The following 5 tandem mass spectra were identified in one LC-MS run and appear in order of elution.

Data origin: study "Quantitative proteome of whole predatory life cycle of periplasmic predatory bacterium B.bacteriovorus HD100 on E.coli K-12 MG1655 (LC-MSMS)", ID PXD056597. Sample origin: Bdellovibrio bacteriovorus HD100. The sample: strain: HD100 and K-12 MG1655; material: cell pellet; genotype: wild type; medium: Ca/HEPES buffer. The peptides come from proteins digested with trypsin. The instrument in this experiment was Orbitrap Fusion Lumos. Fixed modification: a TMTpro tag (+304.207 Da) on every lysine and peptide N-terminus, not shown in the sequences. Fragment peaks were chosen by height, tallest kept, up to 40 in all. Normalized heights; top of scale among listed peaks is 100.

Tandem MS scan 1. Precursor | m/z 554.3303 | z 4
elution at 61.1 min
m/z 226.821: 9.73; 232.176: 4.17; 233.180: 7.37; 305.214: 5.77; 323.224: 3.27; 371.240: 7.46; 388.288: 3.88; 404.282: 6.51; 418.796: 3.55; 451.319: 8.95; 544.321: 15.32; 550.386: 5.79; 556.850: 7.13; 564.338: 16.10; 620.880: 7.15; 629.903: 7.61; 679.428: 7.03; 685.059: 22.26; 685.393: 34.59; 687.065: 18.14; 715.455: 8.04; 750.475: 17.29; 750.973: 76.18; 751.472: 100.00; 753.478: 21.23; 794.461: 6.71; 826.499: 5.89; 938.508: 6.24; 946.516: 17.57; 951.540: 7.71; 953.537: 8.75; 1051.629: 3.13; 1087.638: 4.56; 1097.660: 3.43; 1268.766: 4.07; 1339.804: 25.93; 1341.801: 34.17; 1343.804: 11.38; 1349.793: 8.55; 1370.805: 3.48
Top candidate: QKFDLYANVRPVR - strong, 90%
Intensity explained: 11%
Fragment annotation: 371.240 -> y3, 1087.638 -> y9, 544.321 -> y9++, 564.338 -> b4++, 620.880 -> b5++, 794.461 -> y7-NH3, 305.214 -> whole tag

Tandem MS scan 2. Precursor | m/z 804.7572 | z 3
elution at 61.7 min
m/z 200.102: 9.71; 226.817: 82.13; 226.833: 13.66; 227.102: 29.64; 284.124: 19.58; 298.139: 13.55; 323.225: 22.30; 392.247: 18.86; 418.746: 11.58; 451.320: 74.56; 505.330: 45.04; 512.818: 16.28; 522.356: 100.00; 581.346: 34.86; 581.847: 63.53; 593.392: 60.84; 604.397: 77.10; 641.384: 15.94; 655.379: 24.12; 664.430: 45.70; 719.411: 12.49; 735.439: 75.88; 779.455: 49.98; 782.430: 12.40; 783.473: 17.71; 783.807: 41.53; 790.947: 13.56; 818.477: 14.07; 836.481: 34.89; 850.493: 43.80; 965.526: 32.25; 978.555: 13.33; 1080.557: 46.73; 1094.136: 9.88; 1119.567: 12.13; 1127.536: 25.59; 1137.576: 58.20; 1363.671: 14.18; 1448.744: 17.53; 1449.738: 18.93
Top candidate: SIVMTEDGPEAQADAAAK - very strong, 99%
Intensity explained: 66%
Fragment annotation: 451.320 -> y1, 522.356 -> y2, 593.392 -> y3, 664.430 -> y4, 779.455 -> y5, 850.493 -> y6, 978.555 -> y7, 392.247 -> b1, 505.330 -> b2, 604.397 -> b3, 735.439 -> b4, 836.481 -> b5, 965.526 -> b6, 1080.557 -> b7, 1137.576 -> b8, 1363.671 -> b10, 818.477 -> b5-H2O, 1119.567 -> b8-H2O, 200.102 -> AQ internal, 227.102 -> PE internal, 284.124 -> GPE internal, 298.139 -> PEA internal

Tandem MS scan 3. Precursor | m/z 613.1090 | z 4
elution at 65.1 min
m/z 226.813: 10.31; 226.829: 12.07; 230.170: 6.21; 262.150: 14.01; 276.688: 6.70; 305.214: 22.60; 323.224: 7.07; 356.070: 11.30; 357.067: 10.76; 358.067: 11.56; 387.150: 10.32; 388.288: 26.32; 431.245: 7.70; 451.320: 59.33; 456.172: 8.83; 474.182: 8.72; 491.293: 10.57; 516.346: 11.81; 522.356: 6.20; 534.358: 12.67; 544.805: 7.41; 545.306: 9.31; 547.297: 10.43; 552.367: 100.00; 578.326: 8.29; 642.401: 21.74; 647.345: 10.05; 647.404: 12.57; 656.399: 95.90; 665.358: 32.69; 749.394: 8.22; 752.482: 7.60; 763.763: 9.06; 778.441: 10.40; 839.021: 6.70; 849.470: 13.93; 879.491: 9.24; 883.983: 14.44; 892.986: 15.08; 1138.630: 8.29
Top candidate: WSSITKPSSDSITK - very strong, 99%
Intensity explained: 67%
Fragment annotation: 451.320 -> y1, 552.367 -> y2, 276.688 -> y2++, 752.482 -> y4, 1138.630 -> y8, 491.293 -> b1, 578.326 -> b2, 665.358 -> b3, 778.441 -> b4, 879.491 -> b5, 656.399 -> b6++, 849.470 -> b10++, 892.986 -> b11++, 534.358 -> y2-H2O, 647.345 -> b3-H2O, 883.983 -> b11-H2O++, 387.150 -> PSSD internal, 474.182 -> PSSDS internal, 305.214 -> whole tag

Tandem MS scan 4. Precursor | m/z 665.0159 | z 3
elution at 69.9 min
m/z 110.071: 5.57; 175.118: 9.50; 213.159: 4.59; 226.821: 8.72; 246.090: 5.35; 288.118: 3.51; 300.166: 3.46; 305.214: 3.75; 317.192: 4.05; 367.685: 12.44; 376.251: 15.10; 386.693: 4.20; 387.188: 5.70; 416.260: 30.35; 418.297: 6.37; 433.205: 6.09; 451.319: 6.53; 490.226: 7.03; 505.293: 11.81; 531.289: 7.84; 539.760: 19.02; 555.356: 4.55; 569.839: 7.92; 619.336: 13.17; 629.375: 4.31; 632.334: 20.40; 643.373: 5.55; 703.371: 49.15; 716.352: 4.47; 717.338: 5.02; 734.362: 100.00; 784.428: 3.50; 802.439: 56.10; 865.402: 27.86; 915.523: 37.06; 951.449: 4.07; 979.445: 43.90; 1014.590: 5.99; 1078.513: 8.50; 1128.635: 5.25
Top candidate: AENDMNVLVATDVAAR - very strong, 99%
Intensity explained: 83%
Fragment annotation: 175.118 -> y1, 317.192 -> y3, 416.260 -> y4, 531.289 -> y5, 632.334 -> y6, 703.371 -> y7, 802.439 -> y8, 915.523 -> y9, 1014.590 -> y10, 1128.635 -> y11, 376.251 -> b1, 505.293 -> b2, 619.336 -> b3, 734.362 -> b4, 865.402 -> b5, 979.445 -> b6, 1078.513 -> b7, 300.166 -> y3-NH3, 784.428 -> y8-H2O, 716.352 -> b4-H2O, 717.338 -> b4-NH3, 951.449 -> a6, 213.159 -> VL internal, 246.090 -> MN internal, 288.118 -> ATD internal, 387.188 -> VATD internal, 305.214 -> whole tag

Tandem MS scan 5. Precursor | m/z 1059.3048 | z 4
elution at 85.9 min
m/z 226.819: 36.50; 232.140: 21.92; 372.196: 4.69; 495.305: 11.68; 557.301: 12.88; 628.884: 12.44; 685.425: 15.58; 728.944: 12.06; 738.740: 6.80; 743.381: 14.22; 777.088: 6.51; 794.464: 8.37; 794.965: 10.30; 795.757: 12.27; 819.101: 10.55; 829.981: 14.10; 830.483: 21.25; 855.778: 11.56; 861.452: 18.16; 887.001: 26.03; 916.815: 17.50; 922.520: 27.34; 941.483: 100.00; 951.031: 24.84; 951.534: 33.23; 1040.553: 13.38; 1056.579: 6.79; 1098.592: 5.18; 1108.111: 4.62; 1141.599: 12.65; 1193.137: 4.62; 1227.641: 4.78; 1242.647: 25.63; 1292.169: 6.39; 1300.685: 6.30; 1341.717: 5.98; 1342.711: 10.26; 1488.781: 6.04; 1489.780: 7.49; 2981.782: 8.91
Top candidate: HDKPGILSMANAGPNTNGSQFFVTTVPTPWLDGR - very strong, 99%
Intensity explained: 73%
Fragment annotation: 232.140 -> y2, 743.381 -> y6, 372.196 -> y6++, 941.483 -> y8, 1040.553 -> y9, 1141.599 -> y10, 1242.647 -> y11, 1341.717 -> y12, 1488.781 -> y13, 557.301 -> b2, 495.305 -> b3++, 628.884 -> b6++, 685.425 -> b7++, 728.944 -> b8++, 794.464 -> b9++, 829.981 -> b10++, 887.001 -> b11++, 922.520 -> b12++, 951.031 -> b13++, 1056.579 -> b15++, 1227.641 -> b19-NH3++, 794.965 -> b9++ isotope, 830.483 -> b10++ isotope, 951.534 -> b13++ isotope, 1489.780 -> y13 isotope